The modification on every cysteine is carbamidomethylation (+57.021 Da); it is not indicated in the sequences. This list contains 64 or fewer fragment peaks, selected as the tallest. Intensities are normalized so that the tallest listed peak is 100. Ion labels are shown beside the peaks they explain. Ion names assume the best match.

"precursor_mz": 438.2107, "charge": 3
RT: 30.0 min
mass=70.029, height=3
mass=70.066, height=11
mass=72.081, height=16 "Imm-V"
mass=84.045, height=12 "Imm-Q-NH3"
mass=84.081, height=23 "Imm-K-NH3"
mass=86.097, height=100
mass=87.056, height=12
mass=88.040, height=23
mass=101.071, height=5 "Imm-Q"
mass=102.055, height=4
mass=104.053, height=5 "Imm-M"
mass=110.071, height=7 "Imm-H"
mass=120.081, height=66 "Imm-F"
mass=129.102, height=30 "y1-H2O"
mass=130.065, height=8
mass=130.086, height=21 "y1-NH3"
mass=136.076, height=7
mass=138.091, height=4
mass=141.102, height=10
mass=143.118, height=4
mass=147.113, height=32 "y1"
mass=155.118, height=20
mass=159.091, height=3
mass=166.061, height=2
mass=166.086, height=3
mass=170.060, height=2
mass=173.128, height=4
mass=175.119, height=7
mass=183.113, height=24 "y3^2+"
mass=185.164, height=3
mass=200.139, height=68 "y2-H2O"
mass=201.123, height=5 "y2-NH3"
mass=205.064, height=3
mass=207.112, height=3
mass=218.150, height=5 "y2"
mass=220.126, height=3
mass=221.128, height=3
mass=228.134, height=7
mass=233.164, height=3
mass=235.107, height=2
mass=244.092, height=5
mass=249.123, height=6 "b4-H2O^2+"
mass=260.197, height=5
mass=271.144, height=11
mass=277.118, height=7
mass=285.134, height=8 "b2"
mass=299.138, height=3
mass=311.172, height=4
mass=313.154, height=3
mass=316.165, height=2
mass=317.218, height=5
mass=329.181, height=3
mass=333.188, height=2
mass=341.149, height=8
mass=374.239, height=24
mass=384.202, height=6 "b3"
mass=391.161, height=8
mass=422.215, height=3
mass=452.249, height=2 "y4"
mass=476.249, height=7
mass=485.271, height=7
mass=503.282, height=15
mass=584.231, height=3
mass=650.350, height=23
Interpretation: FHVMAQM[+15.9949]SFAK (likely, 65%); else FHVM[+15.9949]AQMSFAK (unlikely, 30%)
Positional isomers that this scan does not fully resolve.

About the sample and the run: Digestion of the proteins employed trypsin. Acquired with HCD fragmentation.